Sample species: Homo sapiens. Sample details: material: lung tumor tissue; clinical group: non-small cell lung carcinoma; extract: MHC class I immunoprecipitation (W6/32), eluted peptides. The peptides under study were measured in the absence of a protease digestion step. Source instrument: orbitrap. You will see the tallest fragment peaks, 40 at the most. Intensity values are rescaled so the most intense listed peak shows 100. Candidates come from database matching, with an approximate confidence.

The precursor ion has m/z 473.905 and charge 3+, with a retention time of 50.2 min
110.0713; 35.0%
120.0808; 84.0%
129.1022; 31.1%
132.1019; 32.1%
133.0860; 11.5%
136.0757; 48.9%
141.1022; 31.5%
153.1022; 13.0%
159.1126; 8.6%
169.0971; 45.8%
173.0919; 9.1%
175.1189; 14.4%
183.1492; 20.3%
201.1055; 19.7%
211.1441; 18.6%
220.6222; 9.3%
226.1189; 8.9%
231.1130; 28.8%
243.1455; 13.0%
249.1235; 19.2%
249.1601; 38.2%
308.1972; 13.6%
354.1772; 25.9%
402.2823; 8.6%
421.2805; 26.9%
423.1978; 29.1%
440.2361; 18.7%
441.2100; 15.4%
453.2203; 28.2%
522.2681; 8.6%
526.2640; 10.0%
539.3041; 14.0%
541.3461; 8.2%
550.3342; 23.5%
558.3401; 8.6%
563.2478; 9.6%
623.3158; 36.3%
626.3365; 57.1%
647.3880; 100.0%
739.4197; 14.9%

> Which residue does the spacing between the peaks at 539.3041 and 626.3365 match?
The gap amounts to 87.0324; the matching residue is serine (S) at residue mass 87.0320.

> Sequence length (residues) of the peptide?
The peptide is 11 residues long.

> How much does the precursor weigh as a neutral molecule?
It is 1418.693 Da, since (m/z − 1.00728) × 3 gives that value.

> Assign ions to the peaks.
imm(H) 110.0713 | imm(F) 120.0808 | y1 175.1189 | y3^2+ 220.6222 | a2 249.1235 | y3 440.2361 | y4 539.3041 | y5 626.3365 | y6 739.4197

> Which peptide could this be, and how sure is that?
{"EFQEFLSVHQR": 0.99}

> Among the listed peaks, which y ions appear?
y1, y3, y4, y5 and y6.